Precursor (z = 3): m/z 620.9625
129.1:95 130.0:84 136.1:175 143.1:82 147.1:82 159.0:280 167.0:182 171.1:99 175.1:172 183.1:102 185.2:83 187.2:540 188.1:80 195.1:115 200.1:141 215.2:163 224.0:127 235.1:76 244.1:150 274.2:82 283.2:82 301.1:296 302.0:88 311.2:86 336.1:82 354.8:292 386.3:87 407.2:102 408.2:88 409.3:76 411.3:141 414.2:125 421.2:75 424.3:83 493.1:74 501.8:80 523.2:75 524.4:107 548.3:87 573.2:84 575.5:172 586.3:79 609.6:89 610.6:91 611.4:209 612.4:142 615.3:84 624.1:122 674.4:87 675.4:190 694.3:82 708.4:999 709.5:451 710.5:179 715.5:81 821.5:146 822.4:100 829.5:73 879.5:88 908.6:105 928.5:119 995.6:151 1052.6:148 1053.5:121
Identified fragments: a(2) 159.0; y(1) 175.1; b(2) 187.2; y(2) 274.2; b(3) 301.1; y(6)(2+) 354.8; y(3) 411.3; b(4) 414.2; y(4) 524.4; y(11)(2+) 575.5; y(5) 611.4; precursor-H2O(3+) 615.3; y(13)-H3PO4(2+) 675.4; y(6) 708.4; y(6)+i 709.5; y(7) 821.5; y(7)+i 822.4; y(8) 908.6; y(9) 995.6; y(10) 1052.6; y(10)+i 1053.5
Putative IDs:
  DANIMS[Phospho]PGSSLPSLHVR (0.99)
Modifications: phosphorylation on S6 | Molecular formula: C75H126N23O28PS | Bonds covered: 14 of 16 | Observed mass: 1859.866 Da | Residues the ladder does not order: D1-A2, M5-S6

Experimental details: The material is from Mus musculus. Run on Orbitrap Fusion Lumos. Low-resolution MS/MS; allow 0.5 m/z on fragment masses.